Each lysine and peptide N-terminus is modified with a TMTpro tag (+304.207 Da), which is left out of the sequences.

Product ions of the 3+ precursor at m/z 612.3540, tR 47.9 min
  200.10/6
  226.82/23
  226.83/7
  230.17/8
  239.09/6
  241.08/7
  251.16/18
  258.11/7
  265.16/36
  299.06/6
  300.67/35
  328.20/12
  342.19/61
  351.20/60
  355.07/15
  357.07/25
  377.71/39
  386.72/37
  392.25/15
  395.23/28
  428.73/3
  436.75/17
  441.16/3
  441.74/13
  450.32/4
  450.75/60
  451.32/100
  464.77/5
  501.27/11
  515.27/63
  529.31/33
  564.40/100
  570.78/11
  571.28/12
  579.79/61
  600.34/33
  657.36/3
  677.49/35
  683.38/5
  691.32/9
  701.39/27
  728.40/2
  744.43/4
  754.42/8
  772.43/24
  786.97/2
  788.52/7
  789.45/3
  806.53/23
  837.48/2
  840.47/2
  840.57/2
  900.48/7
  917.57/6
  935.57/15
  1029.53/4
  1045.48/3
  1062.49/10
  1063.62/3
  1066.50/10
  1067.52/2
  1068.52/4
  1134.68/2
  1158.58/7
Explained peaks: 451.32 = y1, 564.40 = y2, 677.49 = y3, 806.53 = y4, 935.57 = y5, 1063.62 = y6, 1134.68 = y7, 392.25 = b1, 529.31 = b2, 265.16 = b2 2+, 600.34 = b3, 300.67 = b3 2+, 701.39 = b4, 351.20 = b4 2+, 772.43 = b5, 386.72 = b5 2+, 900.48 = b6, 450.75 = b6 2+, 1029.53 = b7, 515.27 = b7 2+, 1158.58 = b8, 579.79 = b8 2+, 788.52 = y4-H2O, 917.57 = y5-H2O, 683.38 = b4-H2O, 342.19 = b4-H2O 2+, 754.42 = b5-H2O, 377.71 = b5-H2O 2+, 441.74 = b6-H2O 2+, 570.78 = b8-H2O 2+, 571.28 = b8-NH3 2+, 744.43 = a5, 200.10 = internal AQ, 258.11 = internal QE
Best hit: SHATAQEEILK (0.99)
Molecular formula: C68[13C]14H137N17[15N]4O25
Calculated mass: 1834.0446 Da
Precursor error: -2.4 ppm
Matched intensity: 79%
Backbone bonds with an ion: 10 of 10
Neutral mass: 1834.040 Da

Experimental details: Digest: trypsin. Which instrument? Orbitrap Fusion Lumos.